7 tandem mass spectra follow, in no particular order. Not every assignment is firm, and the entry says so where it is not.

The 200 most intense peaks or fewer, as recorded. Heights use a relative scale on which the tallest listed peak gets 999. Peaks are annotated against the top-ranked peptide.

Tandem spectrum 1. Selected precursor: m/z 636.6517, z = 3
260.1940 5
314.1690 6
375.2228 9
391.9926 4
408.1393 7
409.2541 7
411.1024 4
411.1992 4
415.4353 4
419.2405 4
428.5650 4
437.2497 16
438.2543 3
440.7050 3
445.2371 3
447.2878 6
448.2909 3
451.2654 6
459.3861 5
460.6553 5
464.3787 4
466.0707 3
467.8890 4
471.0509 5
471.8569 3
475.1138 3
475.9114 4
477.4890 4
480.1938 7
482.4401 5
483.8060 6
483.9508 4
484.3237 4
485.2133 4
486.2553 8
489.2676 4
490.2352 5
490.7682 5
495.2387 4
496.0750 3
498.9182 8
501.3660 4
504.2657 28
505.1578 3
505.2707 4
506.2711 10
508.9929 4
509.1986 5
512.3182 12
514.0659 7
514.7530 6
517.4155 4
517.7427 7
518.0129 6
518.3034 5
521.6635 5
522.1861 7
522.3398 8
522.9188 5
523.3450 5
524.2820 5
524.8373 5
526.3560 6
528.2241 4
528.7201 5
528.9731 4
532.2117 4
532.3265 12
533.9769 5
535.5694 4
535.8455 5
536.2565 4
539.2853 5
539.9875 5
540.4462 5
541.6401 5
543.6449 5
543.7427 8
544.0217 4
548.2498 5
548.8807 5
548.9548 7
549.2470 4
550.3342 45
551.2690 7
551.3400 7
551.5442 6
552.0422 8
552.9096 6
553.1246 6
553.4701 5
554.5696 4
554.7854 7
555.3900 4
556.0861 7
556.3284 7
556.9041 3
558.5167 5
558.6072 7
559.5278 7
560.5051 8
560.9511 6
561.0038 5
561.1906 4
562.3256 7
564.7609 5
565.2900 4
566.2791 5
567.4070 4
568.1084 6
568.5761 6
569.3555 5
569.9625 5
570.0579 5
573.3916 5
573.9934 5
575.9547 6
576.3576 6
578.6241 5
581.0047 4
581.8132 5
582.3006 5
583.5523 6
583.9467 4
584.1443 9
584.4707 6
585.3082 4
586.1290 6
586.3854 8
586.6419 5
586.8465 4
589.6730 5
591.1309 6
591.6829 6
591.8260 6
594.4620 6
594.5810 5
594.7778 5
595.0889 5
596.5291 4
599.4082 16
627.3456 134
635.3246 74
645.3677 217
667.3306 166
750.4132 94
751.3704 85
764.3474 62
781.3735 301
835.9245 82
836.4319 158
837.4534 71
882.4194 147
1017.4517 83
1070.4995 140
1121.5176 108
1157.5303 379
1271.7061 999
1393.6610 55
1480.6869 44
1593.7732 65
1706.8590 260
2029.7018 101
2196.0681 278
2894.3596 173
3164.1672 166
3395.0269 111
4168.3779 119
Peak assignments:
* 260.19 = y2 +LK
* 375.22 = y3 +D
* 504.27 = y4 +E
* 667.33 = y5 +Y
* 781.37 = y6 +N
* 882.42 = y7 +T
* 1070.50 = y9 +ST
* 1157.53 = y10 +S
* 1393.66 = y12 +HV
* 1480.69 = y13 +S
* 1593.77 = y14 +L
* 1706.86 = y15 +I
* 314.17 = b3 +AEI
* 750.41 = b7
* 837.45 = b8 +S
* 486.26 = y4-H2O
* 764.35 = y6-NH3
* 554.79 = b11-H2O++
* 408.14 = int. YED
* 411.20 = int. SHVS
* 437.25 = int. LSHV
* 451.27 = int. ILSH
* 522.19 = int. NYED
* 438.25 = int. LSHV isotope
* 505.27 = y4 isotope
Top hit: AEILSHVSSTTNYEDLK at M+1 (confidence 99%)

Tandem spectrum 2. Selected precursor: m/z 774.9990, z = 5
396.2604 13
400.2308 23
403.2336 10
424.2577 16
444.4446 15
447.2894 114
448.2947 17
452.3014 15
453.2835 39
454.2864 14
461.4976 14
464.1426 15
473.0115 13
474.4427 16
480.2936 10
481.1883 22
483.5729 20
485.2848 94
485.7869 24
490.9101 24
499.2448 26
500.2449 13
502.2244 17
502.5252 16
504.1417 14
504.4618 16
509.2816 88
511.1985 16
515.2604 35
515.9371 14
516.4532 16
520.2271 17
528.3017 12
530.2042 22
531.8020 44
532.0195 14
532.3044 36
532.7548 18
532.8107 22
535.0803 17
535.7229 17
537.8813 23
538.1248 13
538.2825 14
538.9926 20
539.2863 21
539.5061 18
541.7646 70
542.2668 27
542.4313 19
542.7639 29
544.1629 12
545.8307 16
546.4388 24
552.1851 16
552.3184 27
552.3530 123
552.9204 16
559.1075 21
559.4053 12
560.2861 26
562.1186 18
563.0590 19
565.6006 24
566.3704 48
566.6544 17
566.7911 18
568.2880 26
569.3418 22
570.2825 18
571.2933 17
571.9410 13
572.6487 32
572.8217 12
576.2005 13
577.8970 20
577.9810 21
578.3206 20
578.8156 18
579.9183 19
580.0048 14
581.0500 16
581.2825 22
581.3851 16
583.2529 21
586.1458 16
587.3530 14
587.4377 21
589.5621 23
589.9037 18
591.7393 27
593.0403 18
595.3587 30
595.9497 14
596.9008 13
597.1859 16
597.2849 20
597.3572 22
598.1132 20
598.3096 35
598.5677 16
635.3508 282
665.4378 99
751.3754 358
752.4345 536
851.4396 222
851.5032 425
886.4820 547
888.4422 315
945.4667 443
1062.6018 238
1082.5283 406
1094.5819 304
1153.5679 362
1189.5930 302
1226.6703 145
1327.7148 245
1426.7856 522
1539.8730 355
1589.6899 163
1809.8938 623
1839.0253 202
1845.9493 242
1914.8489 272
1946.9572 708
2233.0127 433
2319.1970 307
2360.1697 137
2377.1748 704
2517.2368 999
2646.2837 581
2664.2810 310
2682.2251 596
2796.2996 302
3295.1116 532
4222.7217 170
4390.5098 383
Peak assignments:
* 400.23 = y4
* 485.28 = y10++
* 1226.67 = y13 +AAD
* 1327.71 = y14 +T
* 1426.79 = y15 +V
* 1539.87 = y16 +L
* 1839.03 = y19 +EAV
* 2233.01 = b20
* 1589.69 = b14-H2O
* 485.79 = y10++ isotope
Top hit: EVIHAMSTHHGDYEPQTVEAVLVTAADAISAARPGAR (confidence 60%); something else (confidence 40%)

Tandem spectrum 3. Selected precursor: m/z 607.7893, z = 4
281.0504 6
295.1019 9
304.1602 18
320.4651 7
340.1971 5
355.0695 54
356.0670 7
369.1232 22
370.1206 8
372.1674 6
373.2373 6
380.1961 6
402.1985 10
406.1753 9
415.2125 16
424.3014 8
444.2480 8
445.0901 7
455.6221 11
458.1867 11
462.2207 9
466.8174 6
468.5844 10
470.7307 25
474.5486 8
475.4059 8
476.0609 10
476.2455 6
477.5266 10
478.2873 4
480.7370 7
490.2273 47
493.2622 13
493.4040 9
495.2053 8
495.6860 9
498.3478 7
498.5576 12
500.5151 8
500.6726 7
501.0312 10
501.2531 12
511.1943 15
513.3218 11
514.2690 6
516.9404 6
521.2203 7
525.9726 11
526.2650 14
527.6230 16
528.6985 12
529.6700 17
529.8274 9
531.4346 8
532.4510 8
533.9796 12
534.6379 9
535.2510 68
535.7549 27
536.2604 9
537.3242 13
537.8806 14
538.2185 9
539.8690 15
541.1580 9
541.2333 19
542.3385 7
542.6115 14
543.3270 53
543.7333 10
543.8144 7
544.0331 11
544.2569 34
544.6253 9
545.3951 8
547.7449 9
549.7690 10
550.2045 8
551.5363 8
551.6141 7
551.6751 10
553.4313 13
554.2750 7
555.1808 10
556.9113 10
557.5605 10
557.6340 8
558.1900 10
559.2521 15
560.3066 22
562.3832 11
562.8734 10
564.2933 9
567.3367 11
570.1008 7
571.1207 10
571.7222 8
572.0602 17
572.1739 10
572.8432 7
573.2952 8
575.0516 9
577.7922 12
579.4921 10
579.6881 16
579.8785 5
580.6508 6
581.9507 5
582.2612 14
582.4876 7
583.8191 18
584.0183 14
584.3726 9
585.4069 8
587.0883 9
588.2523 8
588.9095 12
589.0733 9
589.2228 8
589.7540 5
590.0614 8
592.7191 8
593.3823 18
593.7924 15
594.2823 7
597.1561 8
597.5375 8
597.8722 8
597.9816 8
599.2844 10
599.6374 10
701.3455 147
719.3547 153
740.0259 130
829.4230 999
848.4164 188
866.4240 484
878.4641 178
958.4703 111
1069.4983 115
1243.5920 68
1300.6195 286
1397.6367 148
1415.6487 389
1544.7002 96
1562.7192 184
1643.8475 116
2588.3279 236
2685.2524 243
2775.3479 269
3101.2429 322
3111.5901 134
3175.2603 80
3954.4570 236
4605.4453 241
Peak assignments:
* 304.16 = y2 +ER
* 490.23 = y4 +GE
* 829.42 = y7 +PNK
* 415.21 = y7++
* 958.47 = y8 +E
* 544.26 = y9++ +E
* 593.79 = y10++ +V
* 1243.59 = y11 +G
* 1300.62 = y12 +G
* 1415.65 = y13 +N[Deamidated]
* 1562.72 = y14 +F
* 372.17 = b3 +YAH
* 719.35 = b6 +VTF
* 866.42 = b7 +F
* 470.73 = y8-H2O++
* 1069.50 = y9-H2O
* 535.25 = y9-H2O++
* 1397.64 = y13-H2O
* 1544.70 = y14-H2O
* 554.28 = b5-H2O
* 701.35 = b6-H2O
* 848.42 = b7-H2O
* 340.20 = int. PNK
* 526.27 = int. PNKGE
* 535.75 = y9-H2O++ isotope
* 536.26 = y9-H2O++ 2nd isotope
Top hit: YAHVTFFFN[Deamidated]GGVEEPNKGEER (confidence 75%); YAHVTFFFNGGVEEPNKGEER at M+1 (confidence 15%)

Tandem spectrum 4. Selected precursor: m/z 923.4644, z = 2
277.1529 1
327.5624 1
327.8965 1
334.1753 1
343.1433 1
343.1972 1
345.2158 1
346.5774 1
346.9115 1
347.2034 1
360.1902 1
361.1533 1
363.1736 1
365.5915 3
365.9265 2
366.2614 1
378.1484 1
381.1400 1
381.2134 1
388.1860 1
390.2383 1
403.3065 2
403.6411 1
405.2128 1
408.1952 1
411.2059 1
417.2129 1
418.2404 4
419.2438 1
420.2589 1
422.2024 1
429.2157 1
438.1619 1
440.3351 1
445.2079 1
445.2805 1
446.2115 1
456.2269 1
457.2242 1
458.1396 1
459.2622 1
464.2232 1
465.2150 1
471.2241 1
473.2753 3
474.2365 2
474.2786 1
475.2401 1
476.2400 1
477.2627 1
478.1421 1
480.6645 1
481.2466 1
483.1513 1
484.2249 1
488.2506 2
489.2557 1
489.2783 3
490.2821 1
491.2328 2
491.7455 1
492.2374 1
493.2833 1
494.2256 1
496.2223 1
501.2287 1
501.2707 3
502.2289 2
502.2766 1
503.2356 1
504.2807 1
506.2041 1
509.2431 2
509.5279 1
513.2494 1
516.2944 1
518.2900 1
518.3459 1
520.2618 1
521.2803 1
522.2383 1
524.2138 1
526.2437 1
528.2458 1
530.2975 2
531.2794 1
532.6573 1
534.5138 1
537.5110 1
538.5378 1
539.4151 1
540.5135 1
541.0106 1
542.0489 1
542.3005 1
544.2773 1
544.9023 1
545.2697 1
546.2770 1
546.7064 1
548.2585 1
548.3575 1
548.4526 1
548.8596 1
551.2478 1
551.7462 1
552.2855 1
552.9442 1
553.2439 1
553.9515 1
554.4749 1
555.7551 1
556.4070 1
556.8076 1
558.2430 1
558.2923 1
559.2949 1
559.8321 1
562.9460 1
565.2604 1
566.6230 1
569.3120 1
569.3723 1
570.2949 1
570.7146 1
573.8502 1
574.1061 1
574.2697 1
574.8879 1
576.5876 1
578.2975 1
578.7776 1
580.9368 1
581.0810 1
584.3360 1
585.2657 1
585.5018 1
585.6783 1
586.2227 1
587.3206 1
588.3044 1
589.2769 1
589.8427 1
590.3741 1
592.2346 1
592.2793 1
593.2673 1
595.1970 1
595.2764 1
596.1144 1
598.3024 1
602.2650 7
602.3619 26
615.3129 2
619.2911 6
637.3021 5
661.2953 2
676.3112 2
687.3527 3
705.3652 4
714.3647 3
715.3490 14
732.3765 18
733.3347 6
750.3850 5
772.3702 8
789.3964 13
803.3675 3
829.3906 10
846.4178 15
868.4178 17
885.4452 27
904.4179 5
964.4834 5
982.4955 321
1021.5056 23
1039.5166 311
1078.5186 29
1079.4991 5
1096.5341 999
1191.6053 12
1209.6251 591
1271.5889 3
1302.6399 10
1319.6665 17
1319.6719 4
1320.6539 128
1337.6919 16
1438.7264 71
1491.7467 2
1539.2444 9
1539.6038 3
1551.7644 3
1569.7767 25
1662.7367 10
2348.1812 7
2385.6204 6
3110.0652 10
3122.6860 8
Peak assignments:
* 347.20 = y3 +ATR
* 418.24 = y4 +A
* 489.28 = y5 +A
* 602.36 = y6 +L
* 885.45 = y9 +N[Ammonia-loss]GE
* 982.50 = y10 +P
* 491.75 = y10++
* 1039.52 = y11 +G
* 520.26 = y11++
* 1096.53 = y12 +G
* 1209.63 = y13 +L
* 1337.69 = y14 +Q
* 1438.73 = y15 +T
* 1569.78 = y16 +M
* 277.15 = b2 +YI
* 408.20 = b3 +M
* 509.24 = b4 +T
* 637.30 = b5 +Q
* 750.39 = b6 +L
* 868.42 = y9-NH3
* 964.48 = y10-H2O
* 1021.51 = y11-H2O
* 1078.52 = y12-H2O
* 1079.50 = y12-NH3
* 1191.61 = y13-H2O
* 1319.67 = y14-H2O
* 1320.65 = y14-NH3
* 1551.76 = y16-H2O
* 491.23 = b4-H2O
* 619.29 = b5-H2O
* 732.38 = b6-H2O
* 789.40 = b7-H2O
* 846.42 = b8-H2O
* 481.25 = a4
* 343.14 = int. MTQ-H2O
* 343.20 = int. TQL
* 361.15 = int. MTQ
* 381.14 = int. PN[Ammonia-loss]GE
* 474.24 = int. IMTQ
* 494.23 = int. PN[Ammonia-loss]GEL
* 565.26 = int. PN[Ammonia-loss]GELA
* 419.24 = y4 isotope
* 475.24 = int. IMTQ isotope
* 490.28 = y5 isotope
* 492.24 = b4-H2O isotope
Top hit: YIMTQLGGPN[Ammonia-loss]GELAAATR (confidence 70%); something else (confidence 30%)

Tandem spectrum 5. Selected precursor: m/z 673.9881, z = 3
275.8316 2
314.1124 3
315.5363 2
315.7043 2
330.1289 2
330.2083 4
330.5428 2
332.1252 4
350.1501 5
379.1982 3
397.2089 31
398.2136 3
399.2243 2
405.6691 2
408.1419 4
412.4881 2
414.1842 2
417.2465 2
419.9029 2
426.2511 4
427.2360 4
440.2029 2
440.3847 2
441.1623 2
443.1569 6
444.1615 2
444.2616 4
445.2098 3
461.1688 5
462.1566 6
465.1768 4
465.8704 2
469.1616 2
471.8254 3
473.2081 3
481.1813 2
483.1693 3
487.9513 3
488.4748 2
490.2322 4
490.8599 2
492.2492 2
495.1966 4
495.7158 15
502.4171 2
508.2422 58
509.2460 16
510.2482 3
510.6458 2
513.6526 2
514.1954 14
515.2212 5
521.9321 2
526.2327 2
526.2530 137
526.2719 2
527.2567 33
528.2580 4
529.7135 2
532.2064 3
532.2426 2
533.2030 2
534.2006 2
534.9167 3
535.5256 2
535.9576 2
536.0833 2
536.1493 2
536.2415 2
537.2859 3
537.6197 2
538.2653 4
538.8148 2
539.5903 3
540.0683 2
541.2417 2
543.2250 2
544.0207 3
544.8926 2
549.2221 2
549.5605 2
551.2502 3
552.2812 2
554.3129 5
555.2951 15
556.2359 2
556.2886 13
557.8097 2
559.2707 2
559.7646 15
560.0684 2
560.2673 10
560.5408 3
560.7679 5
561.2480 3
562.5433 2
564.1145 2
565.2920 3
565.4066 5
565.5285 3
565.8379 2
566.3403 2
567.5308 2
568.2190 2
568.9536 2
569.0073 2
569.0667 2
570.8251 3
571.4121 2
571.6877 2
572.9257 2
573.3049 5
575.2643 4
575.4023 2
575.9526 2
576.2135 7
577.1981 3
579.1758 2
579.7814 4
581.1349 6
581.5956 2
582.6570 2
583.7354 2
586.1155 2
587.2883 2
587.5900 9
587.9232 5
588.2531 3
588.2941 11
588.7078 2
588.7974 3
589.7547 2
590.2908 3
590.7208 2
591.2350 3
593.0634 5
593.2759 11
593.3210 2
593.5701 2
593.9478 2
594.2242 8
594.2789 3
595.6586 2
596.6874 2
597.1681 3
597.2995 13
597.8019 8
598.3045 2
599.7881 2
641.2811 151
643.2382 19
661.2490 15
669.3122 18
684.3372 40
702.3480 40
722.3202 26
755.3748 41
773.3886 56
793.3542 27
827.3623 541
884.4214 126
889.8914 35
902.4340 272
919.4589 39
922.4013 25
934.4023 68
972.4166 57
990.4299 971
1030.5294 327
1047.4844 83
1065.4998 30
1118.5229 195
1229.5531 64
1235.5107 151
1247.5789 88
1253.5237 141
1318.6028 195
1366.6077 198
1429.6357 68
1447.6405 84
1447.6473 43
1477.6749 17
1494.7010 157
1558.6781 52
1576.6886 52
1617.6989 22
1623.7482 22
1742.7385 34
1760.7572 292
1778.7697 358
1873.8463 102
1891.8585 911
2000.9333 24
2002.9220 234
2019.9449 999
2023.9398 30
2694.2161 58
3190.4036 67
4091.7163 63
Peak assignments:
* 397.21 = y3 +YSK
* 526.25 = y4 +E
* 641.28 = y5 +D
* 827.36 = y6 +W
* 414.18 = y6++
* 990.43 = y7 +Y
* 495.72 = y7++
* 1118.52 = y8 +K
* 559.76 = y8++
* 1247.58 = y9 +E
* 1318.60 = y10 +A
* 1447.64 = y11 +E
* 1576.69 = y12 +E
* 526.23 = y12+++
* 1778.77 = y13 +W[Oxidation]
* 889.89 = y13++
* 1891.86 = y14 +L
* 444.26 = b3 +KLW[Oxidation]
* 573.30 = b4 +E
* 702.35 = b5 +E
* 773.39 = b6 +A
* 902.43 = b7 +E
* 1030.53 = b8 +K
* 597.30 = b9++ +Y
* 1494.70 = b11 +WD
* 1623.75 = b12 +E
* 1873.85 = b14 +YS
* 379.20 = y3-H2O
* 508.24 = y4-H2O
* 405.67 = y6-NH3++
* 972.42 = y7-H2O
* 551.25 = y8-NH3++
* 1229.55 = y9-H2O
* 1429.64 = y11-H2O
* 1558.68 = y12-H2O
* 1760.76 = y13-H2O
* 426.25 = b3-H2O
* 427.24 = b3-NH3
* 555.30 = b4-H2O
* 556.29 = b4-NH3
* 684.34 = b5-H2O
* 755.37 = b6-H2O
* 884.42 = b7-H2O
* 588.29 = b9-H2O++
* 1477.67 = b11-NH3
* 2019.94 = precursor
* 330.13 = int. EEA
* 332.13 = int. W[Oxidation]E
* 350.15 = int. YW
* 408.14 = int. DEY
* 443.16 = int. W[Oxidation]EE-H2O
* 445.21 = int. LW[Oxidation]E
* 461.17 = int. W[Oxidation]EE
* 465.18 = int. YWD
* 492.25 = int. AEKY
* 532.21 = int. W[Oxidation]EEA
* 593.28 = int. KYWD
* 594.22 = int. YWDE
* 398.21 = y3 isotope
* 444.16 = int. W[Oxidation]EE-H2O isotope
* 509.25 = y4-H2O isotope
* 510.25 = y4-H2O 2nd isotope
* 527.26 = y4 isotope
* 528.26 = y4 2nd isotope
* 560.27 = y8++ isotope
* 560.77 = y8++ 2nd isotope
* 588.80 = b9-H2O++ isotope
* 597.80 = b9++ isotope
* 598.30 = b9++ 2nd isotope
Top hit: KLW[Oxidation]EEAEKYWDEYSK (confidence 90%)

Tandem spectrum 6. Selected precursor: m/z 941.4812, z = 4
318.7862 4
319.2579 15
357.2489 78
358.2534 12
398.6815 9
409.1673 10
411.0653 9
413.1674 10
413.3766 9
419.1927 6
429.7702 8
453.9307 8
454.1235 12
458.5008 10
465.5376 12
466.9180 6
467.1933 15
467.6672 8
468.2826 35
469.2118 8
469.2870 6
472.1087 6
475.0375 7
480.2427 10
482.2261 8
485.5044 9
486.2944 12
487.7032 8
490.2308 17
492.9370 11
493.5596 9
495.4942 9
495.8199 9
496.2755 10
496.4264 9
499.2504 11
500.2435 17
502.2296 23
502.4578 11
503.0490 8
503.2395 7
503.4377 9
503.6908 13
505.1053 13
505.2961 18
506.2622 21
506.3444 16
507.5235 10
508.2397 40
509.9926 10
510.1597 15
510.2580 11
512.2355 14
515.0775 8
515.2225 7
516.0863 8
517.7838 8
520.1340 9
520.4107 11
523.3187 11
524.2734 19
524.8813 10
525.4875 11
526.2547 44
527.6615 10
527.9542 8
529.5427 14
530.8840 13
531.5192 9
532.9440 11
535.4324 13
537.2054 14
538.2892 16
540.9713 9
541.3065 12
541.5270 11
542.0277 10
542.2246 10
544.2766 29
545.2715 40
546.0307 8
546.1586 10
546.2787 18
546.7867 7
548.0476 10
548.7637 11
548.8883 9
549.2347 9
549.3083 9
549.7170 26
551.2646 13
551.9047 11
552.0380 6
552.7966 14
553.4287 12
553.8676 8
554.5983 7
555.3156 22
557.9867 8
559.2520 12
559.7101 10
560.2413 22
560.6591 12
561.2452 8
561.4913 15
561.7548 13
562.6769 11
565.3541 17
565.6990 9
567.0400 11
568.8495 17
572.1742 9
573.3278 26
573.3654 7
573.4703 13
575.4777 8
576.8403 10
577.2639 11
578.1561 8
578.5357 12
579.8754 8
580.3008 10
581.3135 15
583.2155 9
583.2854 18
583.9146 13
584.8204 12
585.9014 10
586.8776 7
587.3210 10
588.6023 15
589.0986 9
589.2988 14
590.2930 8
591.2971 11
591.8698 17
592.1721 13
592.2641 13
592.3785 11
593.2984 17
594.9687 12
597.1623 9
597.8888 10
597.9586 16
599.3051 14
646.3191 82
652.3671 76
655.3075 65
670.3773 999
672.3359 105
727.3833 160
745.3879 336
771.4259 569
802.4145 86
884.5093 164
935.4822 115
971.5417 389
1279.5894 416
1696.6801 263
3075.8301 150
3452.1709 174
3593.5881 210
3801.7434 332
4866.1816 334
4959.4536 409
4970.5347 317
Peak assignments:
* 357.25 = y3 +PIK
* 486.29 = y4 +E
* 573.33 = y5 +S
* 670.38 = y6 +P
* 771.43 = y7 +T
* 884.51 = y8 +L
* 971.54 = y9 +S
* 577.26 = b5
* 468.28 = y4-H2O
* 555.32 = y5-H2O
* 652.37 = y6-H2O
* 584.82 = y11-H2O++
* 559.25 = b5-H2O
* 560.24 = b5-NH3
* 672.34 = b6-H2O
* 490.23 = int. FDNL
* 524.27 = int. PSEPI
* 545.27 = int. PKN[Deamidated]GF
* 646.32 = int. PKN[Deamidated]GFT
* 358.25 = y3 isotope
* 469.29 = y4-H2O isotope
* 546.28 = int. PKN[Deamidated]GF isotope
* 561.25 = b5-NH3 isotope
Top hit: TVFDNLVSEQPKN[Deamidated]GFTVGIVDDVTNTSLTPSEPIK (confidence 45%); TVFDNLVSEQPKNGFTVGIVDDVTNTSLTPSEPIK at M+1 (confidence 10%); something else (confidence 45%)

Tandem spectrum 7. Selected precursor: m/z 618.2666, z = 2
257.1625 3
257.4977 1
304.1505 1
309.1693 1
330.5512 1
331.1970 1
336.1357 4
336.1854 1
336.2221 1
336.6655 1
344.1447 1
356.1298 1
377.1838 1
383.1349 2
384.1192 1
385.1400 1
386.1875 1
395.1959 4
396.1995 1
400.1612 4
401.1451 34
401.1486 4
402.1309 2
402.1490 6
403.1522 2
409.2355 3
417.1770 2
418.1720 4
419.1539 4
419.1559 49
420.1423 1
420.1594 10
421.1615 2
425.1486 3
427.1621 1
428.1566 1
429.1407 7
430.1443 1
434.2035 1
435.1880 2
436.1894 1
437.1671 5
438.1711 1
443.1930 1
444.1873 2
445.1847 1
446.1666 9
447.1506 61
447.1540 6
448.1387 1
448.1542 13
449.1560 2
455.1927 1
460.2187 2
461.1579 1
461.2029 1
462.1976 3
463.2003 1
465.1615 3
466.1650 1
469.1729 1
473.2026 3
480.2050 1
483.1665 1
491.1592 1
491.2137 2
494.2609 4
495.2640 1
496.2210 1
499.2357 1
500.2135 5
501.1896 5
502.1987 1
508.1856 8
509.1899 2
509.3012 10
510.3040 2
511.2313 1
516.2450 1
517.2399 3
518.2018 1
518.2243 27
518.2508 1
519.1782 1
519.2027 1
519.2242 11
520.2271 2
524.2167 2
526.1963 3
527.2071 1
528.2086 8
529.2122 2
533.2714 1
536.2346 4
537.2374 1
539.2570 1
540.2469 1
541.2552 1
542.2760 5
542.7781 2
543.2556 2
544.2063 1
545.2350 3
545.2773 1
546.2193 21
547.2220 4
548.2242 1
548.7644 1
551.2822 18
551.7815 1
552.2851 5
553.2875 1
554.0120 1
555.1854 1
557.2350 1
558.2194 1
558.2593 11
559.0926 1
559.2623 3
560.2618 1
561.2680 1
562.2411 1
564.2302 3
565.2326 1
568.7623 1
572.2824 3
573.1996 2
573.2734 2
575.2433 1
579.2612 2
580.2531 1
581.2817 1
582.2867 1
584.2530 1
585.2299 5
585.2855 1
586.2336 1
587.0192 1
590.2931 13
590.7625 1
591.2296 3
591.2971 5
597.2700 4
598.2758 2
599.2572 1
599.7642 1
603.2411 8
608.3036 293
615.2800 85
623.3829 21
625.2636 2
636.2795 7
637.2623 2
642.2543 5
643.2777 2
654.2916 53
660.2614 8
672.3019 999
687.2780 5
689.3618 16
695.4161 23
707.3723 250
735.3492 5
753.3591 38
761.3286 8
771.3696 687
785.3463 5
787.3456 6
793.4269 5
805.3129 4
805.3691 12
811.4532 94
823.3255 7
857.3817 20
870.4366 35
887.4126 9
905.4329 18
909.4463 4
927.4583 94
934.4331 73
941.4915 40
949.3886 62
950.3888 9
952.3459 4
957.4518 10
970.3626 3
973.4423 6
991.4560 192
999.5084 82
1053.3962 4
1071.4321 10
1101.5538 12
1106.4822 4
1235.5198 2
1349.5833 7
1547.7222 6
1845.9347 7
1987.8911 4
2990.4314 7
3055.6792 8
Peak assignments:
* 395.20 = y3 +M[Oxidation]TK
* 558.26 = y4 +Y
* 615.28 = y5 +G
* 672.30 = y6 +G
* 771.37 = y7 +V
* 386.19 = y7++
* 934.43 = y8 +Y
* 991.46 = y9 +G
* 1106.48 = y10 +N[Deamidated]
* 465.16 = b4
* 564.23 = b5 +V
* 331.20 = y3-CH4SO
* 377.18 = y3-H2O
* 494.26 = y4-CH4SO
* 540.25 = y4-H2O
* 551.28 = y5-CH4SO
* 597.27 = y5-H2O
* 608.30 = y6-CH4SO
* 654.29 = y6-H2O
* 707.37 = y7-CH4SO
* 753.36 = y7-H2O
* 870.44 = y8-CH4SO
* 927.46 = y9-CH4SO
* 973.44 = y9-H2O
* 545.24 = y10-NH3++
* 447.15 = b4-H2O
* 448.14 = b4-NH3
* 546.22 = b5-H2O
* 603.24 = b6-H2O
* 660.26 = b7-H2O
* 823.33 = b8-H2O
* 970.36 = b9-H2O
* 437.17 = a4
* 536.23 = a5
* 1235.52 = precursor
* 425.15 = int. GGYM[Oxidation]
* 435.19 = int. N[Deamidated]GYV
* 469.17 = int. GYM[Oxidation]T
* 396.20 = y3 isotope
* 436.19 = int. N[Deamidated]GYV isotope
* 438.17 = a4 isotope
* 448.15 = b4-H2O isotope
* 449.16 = b4-H2O 2nd isotope
* 466.17 = b4 isotope
* 495.26 = y4-CH4SO isotope
* 537.24 = a5 isotope
* 541.26 = y4-H2O isotope
* 547.22 = b5-H2O isotope
* 548.22 = b5-H2O 2nd isotope
* 552.29 = y5-CH4SO isotope
* 553.29 = y5-CH4SO 2nd isotope
* 559.26 = y4 isotope
* 560.26 = y4 2nd isotope
* 565.23 = b5 isotope
* 598.28 = y5-H2O isotope
Top hit: EN[Deamidated]GYVGGYM[Oxidation]TK (confidence 95%)

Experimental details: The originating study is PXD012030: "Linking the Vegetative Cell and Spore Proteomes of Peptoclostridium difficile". The sample under study is from Clostridioides difficile 630. The study compares the proteomes of Peptoclostridium difficile vegetative cells and spores. 15N-labelled vegetative cells are mixed with unlabelled spores for relative quantification of proteins shared or specific to each cell form. Bead-beating lysis, reduction/alkylation, Lys-C/trypsin digestion, C18 desalting, ZIC-HILIC fractionation into 10 fractions; nanoLC C18 (120 min gradient) on Apex Ultra 7 T FT-ICR, data-dependent MS/MS; 15N metabolic labelling of vegetative cells. Sample conditions: strain: 630; method: 15N metabolic labelling; ZIC-HILIC fractionation; nanoLC FT-ICR MS/MS. Digestion protease: trypsin.